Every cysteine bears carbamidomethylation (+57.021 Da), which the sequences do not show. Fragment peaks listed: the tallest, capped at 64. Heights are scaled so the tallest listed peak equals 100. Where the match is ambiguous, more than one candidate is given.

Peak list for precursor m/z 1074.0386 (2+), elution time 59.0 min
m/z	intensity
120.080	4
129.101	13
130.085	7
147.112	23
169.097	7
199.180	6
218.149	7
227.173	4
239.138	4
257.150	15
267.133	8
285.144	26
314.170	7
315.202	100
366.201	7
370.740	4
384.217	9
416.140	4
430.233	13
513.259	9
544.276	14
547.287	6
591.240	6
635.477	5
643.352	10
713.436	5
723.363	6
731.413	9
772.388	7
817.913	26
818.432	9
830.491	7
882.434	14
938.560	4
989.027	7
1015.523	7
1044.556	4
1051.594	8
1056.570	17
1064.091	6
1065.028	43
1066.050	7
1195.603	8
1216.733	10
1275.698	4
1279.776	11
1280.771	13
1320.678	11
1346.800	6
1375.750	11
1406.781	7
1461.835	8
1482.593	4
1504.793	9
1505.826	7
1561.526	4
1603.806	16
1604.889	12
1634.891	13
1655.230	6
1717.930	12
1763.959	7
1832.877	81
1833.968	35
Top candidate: (ac)-ELVEPVSRFFEEVNDPAK
Certainty: 99%
Modified residues: acetylation on the N-terminus
Elemental formula: C97H147N23O32
Monoisotopic mass: 2146.0582 Da
Precursor mass error: +2.0 ppm
Intensity explained: 57%
Backbone bonds with an ion: 10 of 17
Species: Homo sapiens
Neutral mass: 2146.063 Da
Assigned peaks: 147.11 = y1, 218.15 = y2, 315.20 = y3, 430.23 = y4, 544.28 = y5, 643.35 = y6, 772.39 = y7, 817.91 = y14^2, 882.43 = y15^2, 285.14 = b2, 384.22 = b3, 513.26 = b4, 1603.81 = b13, 1832.88 = b15, 129.10 = y1-18, 130.09 = y1-17, 267.13 = b2-18, 366.20 = b3-18, 257.15 = a2, 1065.03 = precursor-18^2, 169.10 = int PA, 120.08 = Imm-F

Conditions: The analysed material came from Homo sapiens. Proteins were subjected to digestion with trypsin. The data were collected using HCD fragmentation.